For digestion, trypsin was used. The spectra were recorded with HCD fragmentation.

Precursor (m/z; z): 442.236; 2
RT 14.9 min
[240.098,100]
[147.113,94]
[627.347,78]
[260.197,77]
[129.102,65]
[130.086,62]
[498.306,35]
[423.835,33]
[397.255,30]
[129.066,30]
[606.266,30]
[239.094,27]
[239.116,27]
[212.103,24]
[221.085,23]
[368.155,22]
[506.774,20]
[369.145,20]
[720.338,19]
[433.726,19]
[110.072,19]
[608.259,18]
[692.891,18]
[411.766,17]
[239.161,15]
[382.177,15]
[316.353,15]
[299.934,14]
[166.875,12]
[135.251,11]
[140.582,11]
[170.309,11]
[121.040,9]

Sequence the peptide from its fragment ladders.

Precursor record: m/z 442.236 | charge 2+ | neutral mass 882.457 Da.

Stepping through the y ions from the C-terminus, beginning from water plus a proton (19.018):
y1 147.113: +128.095 = K
y2 260.197: +113.084 = L/I
y3 397.255: +137.058 = H
y4 498.306: +101.051 = T
y5 627.347: +129.041 = E
Step from the last y ion to MH+: 256.12 = tentatively Q + Q

Combined: <256.12>ETHLK. These steps give only the mass of each gap. L = Leu or Ile.

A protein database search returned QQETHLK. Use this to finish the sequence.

QQ weighs 256.117, for the gap of 256.12.
Calculated mass 882.456 Da; observed 882.457 Da.

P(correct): 99%
Identified fragments:
  240.098 b2-NH3
  147.113 y1
  627.347 y5
  260.197 y2
  129.102 y1-H2O
  130.086 y1-NH3
  498.306 y4
  397.255 y3
  606.266 b5-H2O
  239.116 b2-H2O
  368.155 b3-H2O
  369.145 b3-NH3
  720.338 b6-NH3
  433.726 prec-NH3²⁺
  110.072 Imm-H